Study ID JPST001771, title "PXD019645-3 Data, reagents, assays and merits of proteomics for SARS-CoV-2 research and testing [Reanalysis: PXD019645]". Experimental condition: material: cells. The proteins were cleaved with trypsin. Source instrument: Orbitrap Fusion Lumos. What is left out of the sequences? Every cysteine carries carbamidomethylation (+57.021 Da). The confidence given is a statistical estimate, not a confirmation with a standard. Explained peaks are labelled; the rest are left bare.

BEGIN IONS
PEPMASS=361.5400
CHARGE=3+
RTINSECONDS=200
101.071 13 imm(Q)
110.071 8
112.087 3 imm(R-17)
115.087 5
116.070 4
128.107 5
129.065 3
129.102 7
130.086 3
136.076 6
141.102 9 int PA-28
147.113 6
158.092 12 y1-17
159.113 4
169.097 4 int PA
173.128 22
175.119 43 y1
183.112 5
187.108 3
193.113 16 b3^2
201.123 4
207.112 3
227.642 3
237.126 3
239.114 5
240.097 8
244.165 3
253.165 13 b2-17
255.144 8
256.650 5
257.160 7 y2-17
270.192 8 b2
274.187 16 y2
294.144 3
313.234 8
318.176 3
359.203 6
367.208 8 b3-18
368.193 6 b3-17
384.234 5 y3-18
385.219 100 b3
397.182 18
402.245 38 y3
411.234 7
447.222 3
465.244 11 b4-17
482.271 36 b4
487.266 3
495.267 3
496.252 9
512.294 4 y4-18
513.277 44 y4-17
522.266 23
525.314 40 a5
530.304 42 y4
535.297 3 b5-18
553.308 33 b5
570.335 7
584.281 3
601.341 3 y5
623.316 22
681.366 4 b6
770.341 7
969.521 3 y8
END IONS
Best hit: LRDPAQQVR
Chance of being right: 99%
Mass error: -1.0 ppm